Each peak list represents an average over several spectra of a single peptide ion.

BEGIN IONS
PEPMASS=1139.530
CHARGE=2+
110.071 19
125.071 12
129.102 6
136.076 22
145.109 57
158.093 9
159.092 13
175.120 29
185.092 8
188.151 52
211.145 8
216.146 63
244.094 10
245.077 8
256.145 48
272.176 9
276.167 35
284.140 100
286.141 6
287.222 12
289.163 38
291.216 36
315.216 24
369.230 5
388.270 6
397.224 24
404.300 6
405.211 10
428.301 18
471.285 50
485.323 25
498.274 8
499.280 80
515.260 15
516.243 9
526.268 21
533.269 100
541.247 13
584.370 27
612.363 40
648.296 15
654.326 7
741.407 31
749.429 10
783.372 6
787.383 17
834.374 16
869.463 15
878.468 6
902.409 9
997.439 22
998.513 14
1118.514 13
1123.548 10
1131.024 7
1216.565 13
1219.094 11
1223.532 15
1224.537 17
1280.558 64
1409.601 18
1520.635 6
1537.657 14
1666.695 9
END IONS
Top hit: (+144.10)-APWIEQEGPEYWDQETR 0.99
Molecular formula: C100[13C]3H144N25[15N]O33; Calculated monoisotopic mass: 2277.0460 Da; Cleavages seen: 14 of 16; Order not shown by the fragments: P2-W3, P9-E10
Interpreted peaks: y_1 at 175.120, y_2 at 276.167, y_3 at 405.211, y_4 at 533.269, y_5 at 648.296, y_6 at 834.374, y_7 at 997.439, y_9 at 1223.532, y_10 at 1280.558, y_11 at 1409.601, y_12 at 1537.657, y_13 at 1666.695, b_1 at 216.146, b_3 at 499.280, b_4 at 612.363, b_5 at 741.407, b_6 at 869.463, b_7 at 998.513, y_1-NH3 at 158.093, y_4-H2O at 515.260, y_4-NH3 at 516.243, y_12-NH3 at 1520.635, a_1 at 188.151, a_3 at 471.285, a_4 at 584.370, prec-NH3++ at 1131.024, internal DQ at 244.094, internal PW-CO at 256.145, internal PW at 284.140, internal PWI at 397.224, internal PWIE at 526.268, internal PWIEQ at 654.326, internal PWIEQE at 783.372, immonium Y at 136.076, immonium W at 159.092, whole tag at 145.109, y_9 13C at 1224.537

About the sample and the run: The sample comes from Plasmodium falciparum. These are HCD spectra.